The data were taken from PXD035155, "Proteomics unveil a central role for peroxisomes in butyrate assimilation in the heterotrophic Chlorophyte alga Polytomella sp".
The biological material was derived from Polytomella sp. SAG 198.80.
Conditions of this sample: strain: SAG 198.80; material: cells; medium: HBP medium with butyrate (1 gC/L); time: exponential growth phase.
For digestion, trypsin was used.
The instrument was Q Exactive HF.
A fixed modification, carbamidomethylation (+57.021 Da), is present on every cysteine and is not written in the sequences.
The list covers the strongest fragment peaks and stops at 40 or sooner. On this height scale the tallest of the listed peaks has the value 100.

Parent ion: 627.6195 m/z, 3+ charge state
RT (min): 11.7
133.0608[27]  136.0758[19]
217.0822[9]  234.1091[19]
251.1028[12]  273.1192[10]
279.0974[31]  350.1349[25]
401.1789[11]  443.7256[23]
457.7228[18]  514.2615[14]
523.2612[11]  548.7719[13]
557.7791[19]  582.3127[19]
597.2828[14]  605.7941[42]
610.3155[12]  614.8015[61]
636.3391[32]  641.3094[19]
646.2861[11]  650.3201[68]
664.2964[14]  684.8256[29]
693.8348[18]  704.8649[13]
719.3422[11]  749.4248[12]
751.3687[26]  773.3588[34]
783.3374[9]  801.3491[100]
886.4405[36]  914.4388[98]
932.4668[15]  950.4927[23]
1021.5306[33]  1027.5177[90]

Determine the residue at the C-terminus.
Residue: asparagine (N).

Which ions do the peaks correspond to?
y1 at 133.0608 | immonium Y at 136.0758 | y2-NH3 at 217.0822 | y2 at 234.1091 | a2 at 251.1028 | int(SNA) at 273.1192 | b2 at 279.0974 | b3 at 350.1349 | b7 2+ at 401.1789 | b8 2+ at 457.7228 | b9 2+ at 514.2615 | b10-H2O 2+ at 548.7719 | b10 2+ at 557.7791 | b11-H2O 2+ at 605.7941 | b11 2+ at 614.8015 | b12-H2O 2+ at 641.3094 | b6-H2O at 646.2861 | b12 2+ at 650.3201 | b6 at 664.2964 | b13-H2O 2+ at 684.8256 | b13 2+ at 693.8348 | a7 at 773.3588 | b7-H2O at 783.3374 | b7 at 801.3491 | a8 at 886.4405 | b8 at 914.4388 | b9 at 1027.5177

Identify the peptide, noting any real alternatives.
{"YDAAKDHIISNASCTTN": "very strong"}

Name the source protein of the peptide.
Glyceraldehyde-3-phosphate dehydrogenase (PPAR00522_LOCUS9514, A0A7S0V1G1, Polytomella parva), residues 167 to 183; number of other genes with the same peptide: 1.

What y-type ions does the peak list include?
y1 and y2.